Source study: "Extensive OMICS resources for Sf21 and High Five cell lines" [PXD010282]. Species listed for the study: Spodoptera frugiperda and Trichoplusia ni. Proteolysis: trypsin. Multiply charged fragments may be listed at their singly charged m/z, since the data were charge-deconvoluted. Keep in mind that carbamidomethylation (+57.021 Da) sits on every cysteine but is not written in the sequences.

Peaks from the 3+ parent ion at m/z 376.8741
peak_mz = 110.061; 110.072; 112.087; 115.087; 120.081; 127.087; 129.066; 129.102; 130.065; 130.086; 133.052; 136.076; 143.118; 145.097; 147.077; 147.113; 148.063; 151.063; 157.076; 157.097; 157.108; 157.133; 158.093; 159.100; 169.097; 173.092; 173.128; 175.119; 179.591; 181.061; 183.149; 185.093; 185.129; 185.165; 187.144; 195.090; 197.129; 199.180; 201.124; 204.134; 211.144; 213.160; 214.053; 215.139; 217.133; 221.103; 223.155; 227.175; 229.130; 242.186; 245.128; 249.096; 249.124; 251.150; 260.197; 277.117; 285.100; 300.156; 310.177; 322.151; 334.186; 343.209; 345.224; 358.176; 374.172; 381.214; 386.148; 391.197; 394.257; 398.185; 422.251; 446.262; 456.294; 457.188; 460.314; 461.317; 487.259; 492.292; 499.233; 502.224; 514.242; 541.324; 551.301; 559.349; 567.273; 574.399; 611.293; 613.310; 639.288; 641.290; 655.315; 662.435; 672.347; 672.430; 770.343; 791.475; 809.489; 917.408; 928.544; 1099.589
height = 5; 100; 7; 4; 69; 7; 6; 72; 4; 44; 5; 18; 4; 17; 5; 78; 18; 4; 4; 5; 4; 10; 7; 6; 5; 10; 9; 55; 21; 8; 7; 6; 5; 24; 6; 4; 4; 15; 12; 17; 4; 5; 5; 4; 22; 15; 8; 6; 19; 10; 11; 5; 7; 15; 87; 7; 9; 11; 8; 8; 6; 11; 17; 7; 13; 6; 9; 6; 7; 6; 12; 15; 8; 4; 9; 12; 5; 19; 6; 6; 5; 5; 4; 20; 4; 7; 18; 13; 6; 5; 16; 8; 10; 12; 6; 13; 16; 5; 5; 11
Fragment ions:
y1	147.113
y2	260.197
y4	446.262
y5	559.349
y6	672.430
y7	809.489
b2	173.092
b4	457.188
y1-H2O	129.102
y1-NH3	130.086
y2-H2O	242.186
y7-H2O	791.475
a2	145.097
int. LAD	300.156
int. TM[Oxidation]H	386.148
int. M[Oxidation]HL	398.185
int. TM[Oxidation]HL	499.233
Imm-H	110.072
Best hit: ATM[Oxidation]HLLADLK - secure, 99%
PTMs: oxidation on M3 | Molecular formula: C49H85N13O15S | Precursor mass error: -0.4 ppm | Intensity explained: 39% | Bond coverage: 7 of 9 | Neutral mass: 1127.600 Da